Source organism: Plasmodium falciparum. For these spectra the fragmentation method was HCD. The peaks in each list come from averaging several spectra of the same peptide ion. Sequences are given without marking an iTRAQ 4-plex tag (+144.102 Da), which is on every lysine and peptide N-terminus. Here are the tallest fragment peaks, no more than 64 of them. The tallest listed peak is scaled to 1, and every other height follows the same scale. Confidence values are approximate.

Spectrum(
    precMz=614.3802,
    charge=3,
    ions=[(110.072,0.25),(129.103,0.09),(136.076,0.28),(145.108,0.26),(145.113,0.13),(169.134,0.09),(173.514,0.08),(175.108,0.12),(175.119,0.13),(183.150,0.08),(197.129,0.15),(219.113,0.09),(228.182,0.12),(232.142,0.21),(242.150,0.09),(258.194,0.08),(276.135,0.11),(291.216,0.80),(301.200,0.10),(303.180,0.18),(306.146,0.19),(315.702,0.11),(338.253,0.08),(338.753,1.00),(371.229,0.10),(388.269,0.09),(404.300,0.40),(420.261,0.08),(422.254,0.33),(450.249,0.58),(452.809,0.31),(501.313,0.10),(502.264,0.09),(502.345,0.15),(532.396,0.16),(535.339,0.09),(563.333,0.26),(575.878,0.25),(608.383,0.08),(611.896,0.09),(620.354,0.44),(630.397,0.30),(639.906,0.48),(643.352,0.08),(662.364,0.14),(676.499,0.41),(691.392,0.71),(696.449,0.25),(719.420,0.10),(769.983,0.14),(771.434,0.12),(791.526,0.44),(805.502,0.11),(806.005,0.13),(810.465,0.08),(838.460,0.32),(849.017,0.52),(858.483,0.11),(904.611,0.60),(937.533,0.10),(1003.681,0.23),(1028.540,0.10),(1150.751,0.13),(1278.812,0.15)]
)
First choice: SAFLGAFVLDKLK
Match confidence: 99%
Fragment annotation: 145.108 tag ion, 219.113 internal AF, 232.142 b1, 242.150 internal LGA, 276.135 internal GAF, 291.216 y1, 303.180 b2, 338.753 y3 2+, 404.300 y2, 422.254 a3, 450.249 b3, 452.809 y5 2+, 501.313 internal LDK, 502.345 y6 2+, 535.339 a4, 563.333 b4, 575.878 y7 2+, 608.383 precursor-H2O 3+, 620.354 b5, 639.906 y9 2+, 676.499 y3, 691.392 b6, 696.449 y10 2+, 719.420 b11 2+, 769.983 y11 2+, 791.526 y4, 805.502 y12 2+, 806.005 y12 2+ iso1, 810.465 a7, 838.460 b7, 904.611 y5, 937.533 b8, 1003.681 y6, 1150.751 y7, 1278.812 y9